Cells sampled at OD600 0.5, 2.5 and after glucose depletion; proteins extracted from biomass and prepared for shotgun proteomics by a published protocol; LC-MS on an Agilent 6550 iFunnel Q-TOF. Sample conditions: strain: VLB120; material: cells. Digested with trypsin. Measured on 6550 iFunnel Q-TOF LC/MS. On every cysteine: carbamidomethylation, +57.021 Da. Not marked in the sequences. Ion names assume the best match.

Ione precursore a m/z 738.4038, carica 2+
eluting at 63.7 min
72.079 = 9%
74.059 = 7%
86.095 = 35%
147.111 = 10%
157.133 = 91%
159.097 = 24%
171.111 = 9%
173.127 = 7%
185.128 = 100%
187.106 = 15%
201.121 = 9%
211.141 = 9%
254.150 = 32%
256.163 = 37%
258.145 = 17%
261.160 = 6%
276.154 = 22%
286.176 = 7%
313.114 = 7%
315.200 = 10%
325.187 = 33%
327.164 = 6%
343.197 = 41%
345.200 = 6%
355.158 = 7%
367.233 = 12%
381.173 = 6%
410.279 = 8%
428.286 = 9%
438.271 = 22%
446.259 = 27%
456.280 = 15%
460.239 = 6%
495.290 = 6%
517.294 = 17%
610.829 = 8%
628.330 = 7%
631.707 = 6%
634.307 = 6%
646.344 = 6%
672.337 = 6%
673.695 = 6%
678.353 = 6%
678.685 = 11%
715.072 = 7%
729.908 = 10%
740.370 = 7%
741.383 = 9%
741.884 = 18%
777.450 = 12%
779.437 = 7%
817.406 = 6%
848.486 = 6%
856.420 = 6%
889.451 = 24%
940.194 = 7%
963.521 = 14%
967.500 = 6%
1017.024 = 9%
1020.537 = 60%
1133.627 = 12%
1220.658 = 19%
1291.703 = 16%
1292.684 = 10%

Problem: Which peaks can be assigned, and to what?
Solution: 147.111 [y1] | 276.154 [y2] | 446.259 [y4] | 517.294 [y5] | 777.450 [y7] | 848.486 [y8] | 963.521 [y9] | 1020.537 [y10] | 1133.627 [y11] | 1220.658 [y12] | 610.829 [y12^2] | 1291.703 [y13] | 646.344 [y13^2] | 185.128 [b2] | 256.163 [b3] | 343.197 [b4] | 456.280 [b5] | 628.330 [b7] | 258.145 [y2-H2O] | 325.187 [b4-H2O] | 438.271 [b5-H2O] | 495.290 [b6-H2O] | 157.133 [a2] | 315.200 [a4] | 428.286 [a5] | 729.908 [precursor-NH3^2] | 171.111 [int. LG] | 173.127 [int. SL-CO] | 201.121 [int. SL] | 261.160 [int. FL] | 86.095 [imm L/I]

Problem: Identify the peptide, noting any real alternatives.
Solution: ALASLGDAFLAGIEK, 0.99

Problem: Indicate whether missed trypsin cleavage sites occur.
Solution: None present.